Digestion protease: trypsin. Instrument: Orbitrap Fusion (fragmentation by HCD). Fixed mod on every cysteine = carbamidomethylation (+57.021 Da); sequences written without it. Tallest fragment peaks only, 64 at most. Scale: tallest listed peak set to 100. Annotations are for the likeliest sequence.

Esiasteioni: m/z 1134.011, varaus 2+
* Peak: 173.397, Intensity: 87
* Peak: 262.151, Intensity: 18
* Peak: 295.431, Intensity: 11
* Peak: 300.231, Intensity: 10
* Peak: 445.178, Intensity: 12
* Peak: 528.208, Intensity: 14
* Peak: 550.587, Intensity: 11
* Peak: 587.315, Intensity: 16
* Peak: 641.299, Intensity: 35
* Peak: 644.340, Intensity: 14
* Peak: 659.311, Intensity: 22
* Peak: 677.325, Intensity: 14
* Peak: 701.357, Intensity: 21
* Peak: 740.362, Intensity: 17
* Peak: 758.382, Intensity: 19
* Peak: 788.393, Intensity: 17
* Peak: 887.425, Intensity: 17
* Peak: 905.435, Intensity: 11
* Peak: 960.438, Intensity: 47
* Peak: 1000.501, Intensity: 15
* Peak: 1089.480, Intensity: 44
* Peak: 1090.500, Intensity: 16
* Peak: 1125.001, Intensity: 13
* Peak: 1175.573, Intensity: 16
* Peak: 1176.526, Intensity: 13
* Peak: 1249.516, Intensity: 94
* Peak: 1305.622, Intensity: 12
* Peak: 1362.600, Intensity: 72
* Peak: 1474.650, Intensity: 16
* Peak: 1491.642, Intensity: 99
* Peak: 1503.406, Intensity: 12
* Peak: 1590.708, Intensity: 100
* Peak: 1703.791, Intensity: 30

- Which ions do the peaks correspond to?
  262.151 [y2 +SR] | 587.315 [y5 +PEV] | 644.340 [y6 +G] | 701.357 [y7 +G] | 788.393 [y8 +S] | 960.438 [y10 +GD] | 1089.480 [y11 +E] | 1249.516 [y12 +C] | 1362.600 [y13 +L] | 1491.642 [y14 +E] | 1590.708 [y15 +V] | 1703.791 [y16 +I] | 677.325 [b6] | 905.435 [b8 +VE] | 445.178 [b4-H2O] | 659.311 [b6-H2O] | 758.382 [b7-H2O] | 887.425 [b8-H2O] | 1000.501 [b9-H2O] | 1125.001 [parent-H2O 2+]

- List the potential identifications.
  EMTTTIVELCEGDSGGPEVSR, very high

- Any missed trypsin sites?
  No site was missed.

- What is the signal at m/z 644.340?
  The signal at m/z 644.340 corresponds to y6, namely the last 6 residues (GPEVSR), charge 1+.

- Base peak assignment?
  The ion observed at m/z 1590.708 is y15. It represents the last 15 residues (VELCEGDSGGPEVSR), charge 1+.